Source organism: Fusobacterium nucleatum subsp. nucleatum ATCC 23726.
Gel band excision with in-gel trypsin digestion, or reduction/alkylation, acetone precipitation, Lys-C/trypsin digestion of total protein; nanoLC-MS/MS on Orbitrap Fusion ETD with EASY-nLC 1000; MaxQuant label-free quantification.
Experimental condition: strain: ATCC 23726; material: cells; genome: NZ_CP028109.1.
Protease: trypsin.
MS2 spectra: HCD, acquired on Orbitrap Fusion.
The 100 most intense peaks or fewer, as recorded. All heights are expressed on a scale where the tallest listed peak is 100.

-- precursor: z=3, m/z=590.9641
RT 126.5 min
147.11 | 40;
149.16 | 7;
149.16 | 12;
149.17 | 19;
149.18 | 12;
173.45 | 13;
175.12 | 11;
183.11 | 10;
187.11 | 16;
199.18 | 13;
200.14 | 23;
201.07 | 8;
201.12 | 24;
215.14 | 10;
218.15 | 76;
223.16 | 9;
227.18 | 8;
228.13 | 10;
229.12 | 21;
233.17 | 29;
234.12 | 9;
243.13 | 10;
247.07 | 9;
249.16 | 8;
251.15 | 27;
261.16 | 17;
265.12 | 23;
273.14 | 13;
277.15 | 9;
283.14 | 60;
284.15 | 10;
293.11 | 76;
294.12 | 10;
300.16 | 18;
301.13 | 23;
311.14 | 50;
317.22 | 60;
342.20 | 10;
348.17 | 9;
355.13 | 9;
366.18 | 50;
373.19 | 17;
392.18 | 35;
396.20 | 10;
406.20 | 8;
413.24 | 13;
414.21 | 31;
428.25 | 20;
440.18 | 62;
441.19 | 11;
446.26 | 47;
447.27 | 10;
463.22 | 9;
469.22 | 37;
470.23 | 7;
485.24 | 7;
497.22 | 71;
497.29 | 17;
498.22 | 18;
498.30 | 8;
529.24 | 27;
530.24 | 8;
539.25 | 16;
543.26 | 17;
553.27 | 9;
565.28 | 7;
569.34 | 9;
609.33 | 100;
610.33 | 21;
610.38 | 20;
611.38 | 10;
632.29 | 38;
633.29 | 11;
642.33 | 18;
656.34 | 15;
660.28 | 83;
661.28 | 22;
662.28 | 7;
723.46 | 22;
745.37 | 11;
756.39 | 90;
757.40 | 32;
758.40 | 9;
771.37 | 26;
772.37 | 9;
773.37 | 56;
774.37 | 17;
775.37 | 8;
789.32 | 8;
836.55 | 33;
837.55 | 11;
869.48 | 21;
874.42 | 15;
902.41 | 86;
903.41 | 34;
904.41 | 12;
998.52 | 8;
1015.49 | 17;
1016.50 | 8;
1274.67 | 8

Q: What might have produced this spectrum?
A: MDLHYLEIFYEVAK (prob. 99%)

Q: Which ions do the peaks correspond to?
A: 609.33 [y5], 756.39 [y6], 902.41 [b7], 660.28 [b5], 218.15 [y2], 497.22 [b4], 440.18 [FYE internal], 317.22 [y3], 773.37 [b6], 366.18 [DLH internal], 446.26 [y4], 147.11 [y1], 632.29 [a5], 469.22 [a4], 392.18 [YEV internal], 903.41 [b7+i], 757.40 [y6+i], 414.21 [LHY internal], 529.24 [DLHY internal], 201.12 [y2-NH3], 200.14 [y2-H2O], 661.28 [b5+i], 610.33 [y5+i], 869.48 [y7], 428.25 [y4-H2O], 300.16 [EVA internal], 498.22 [b4+i], 543.26 [HYLE internal], 774.37 [b6+i], 1015.49 [b8], 539.25 [FYEV internal], 874.42 [a7], 904.41 [b7+2i], 745.37 [a6], 633.29 [a5+i], 441.19 [FYE internal+i], 447.27 [y4+i], 553.27 [EIFY internal], 247.07 [b2], 463.22 [YEVA internal], 758.40 [y6+2i], 1274.67 [y10], 775.37 [b6+2i], 406.20 [YLE internal], 998.52 [y8], 1016.50 [b8+i], 530.24 [DLHY internal+i], 470.23 [a4+i], 662.28 [b5+2i]

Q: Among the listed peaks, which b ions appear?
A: b2, b4, b5, b6, b7 and b8.

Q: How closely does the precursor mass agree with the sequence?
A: That is an error of +0.4 ppm, since the calculated m/z is 590.9639.

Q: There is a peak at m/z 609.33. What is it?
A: For m/z 609.33, the assignment is y5: the last 5 residues (YEVAK), charge 1+.